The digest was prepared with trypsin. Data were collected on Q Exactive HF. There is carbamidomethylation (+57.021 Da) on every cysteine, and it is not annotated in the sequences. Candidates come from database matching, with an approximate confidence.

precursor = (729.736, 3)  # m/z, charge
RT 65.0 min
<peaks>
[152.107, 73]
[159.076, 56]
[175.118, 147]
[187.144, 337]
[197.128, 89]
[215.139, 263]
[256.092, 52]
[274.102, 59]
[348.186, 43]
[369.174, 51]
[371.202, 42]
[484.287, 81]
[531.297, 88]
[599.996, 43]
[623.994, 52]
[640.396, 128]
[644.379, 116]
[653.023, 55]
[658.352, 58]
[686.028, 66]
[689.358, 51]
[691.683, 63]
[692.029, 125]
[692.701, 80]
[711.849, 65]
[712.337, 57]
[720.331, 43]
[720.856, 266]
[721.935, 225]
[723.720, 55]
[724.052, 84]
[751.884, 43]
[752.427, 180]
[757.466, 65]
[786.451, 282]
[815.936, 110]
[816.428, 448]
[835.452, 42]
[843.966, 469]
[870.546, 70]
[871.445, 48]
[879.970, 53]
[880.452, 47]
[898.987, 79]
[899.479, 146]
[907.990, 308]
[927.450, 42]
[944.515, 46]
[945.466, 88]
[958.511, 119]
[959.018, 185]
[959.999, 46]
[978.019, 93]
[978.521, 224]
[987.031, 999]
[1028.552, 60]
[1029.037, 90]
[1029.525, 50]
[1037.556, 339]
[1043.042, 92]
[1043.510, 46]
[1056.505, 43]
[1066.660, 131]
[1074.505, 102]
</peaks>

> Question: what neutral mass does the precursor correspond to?
2186.186 Da, i.e. (m/z − 1.00728) × 3.

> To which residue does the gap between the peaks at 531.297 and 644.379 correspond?
Subtraction gives 113.082, which matches the residue mass of leucine or isoleucine (L/I) (113.084).

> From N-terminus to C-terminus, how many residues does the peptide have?
It has 19 residues.

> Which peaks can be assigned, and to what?
175.118: y1 +R
531.297: y4 +NNK
644.379: y5 +L
757.466: y6 +L
870.546: y7 +L
1066.660: y9 +PV
640.396: y11++ +GR
721.935: y12++ +Y
786.451: y13++ +E
843.966: y14++ +D
907.990: y15++ +Q
958.511: y16++ +T
987.031: y17++ +G
658.352: y17+++
1037.556: y18++ +T
215.139: b2 +LT
835.452: y14-NH3++
898.987: y15-H2O++
899.479: y15-NH3++
978.019: y17-H2O++
978.521: y17-NH3++
1028.552: y18-H2O++
1029.037: y18-NH3++
197.128: b2-H2O
187.144: a2
723.720: precursor-H2O+++
724.052: precursor-NH3+++
159.076: int(TG)
959.018: y16++ 13C

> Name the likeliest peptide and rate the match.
{"LTGTQDEYGRPVLLLNNKR": "very high, 99%"}